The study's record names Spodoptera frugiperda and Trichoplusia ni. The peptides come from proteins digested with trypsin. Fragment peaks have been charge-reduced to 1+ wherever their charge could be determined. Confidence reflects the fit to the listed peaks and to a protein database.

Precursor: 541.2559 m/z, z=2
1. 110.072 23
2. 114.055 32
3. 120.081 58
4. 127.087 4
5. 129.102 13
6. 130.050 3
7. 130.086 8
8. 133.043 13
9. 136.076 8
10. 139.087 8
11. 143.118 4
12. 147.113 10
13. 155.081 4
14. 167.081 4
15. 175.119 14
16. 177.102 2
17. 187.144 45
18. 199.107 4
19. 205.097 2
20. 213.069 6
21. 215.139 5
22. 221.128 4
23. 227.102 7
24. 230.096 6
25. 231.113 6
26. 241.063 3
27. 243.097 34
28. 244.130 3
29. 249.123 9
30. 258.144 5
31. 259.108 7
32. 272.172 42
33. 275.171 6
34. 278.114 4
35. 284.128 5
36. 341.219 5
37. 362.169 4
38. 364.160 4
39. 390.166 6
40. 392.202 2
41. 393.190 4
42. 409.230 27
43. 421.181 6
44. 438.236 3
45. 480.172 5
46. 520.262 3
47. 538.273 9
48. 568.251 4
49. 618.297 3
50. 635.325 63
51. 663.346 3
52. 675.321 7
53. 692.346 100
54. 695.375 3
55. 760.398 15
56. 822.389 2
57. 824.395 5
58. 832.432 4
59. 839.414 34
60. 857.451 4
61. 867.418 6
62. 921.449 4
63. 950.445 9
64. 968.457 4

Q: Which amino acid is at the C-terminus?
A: R = arginine.

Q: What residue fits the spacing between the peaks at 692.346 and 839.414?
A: The two peaks differ by 147.068; this matches phenylalanine (F), residue mass 147.068.

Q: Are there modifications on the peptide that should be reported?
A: Yes, acetylation on the N-terminus.

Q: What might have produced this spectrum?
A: [Acetyl]-AEFGPEHPR 99%

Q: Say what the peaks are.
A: y6 = 692.346 | y5 = 635.325 | Imm-F = 120.081 | y2 = 272.172 | y7 = 839.414 | b2 = 243.097 | b1 = 114.055 | y3 = 409.230 | Imm-H = 110.072 | y1 = 175.119 | y8-H2O = 950.445 | y4 = 538.273 | int(PE) = 227.102 | y6-NH3 = 675.321 | b3 = 390.166 | int(GPEH) = 421.181 | int(GP) = 155.081 | int(PE-CO) = 199.107 | a3 = 362.169 | int(GP-CO) = 127.087 | y8 = 968.457 | int(PEH) = 364.160 | y4-H2O = 520.262 | y5-NH3 = 618.297 | int(FG) = 205.097 | y3-NH3 = 392.202 | int(FG-CO) = 177.102 | y7-NH3 = 822.389

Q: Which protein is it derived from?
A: Probable methylthioribulose-1-phosphate dehydratase (LOC118276195, A0A9R0DEM3, Spodoptera frugiperda), residues 2 to 10.

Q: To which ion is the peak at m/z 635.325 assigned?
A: The peak at m/z 635.325 is assigned to y5, which represents the last 5 residues (PEHPR), charge 1+.

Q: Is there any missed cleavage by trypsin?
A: Zero.

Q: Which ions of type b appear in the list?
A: b1, b2 and b3.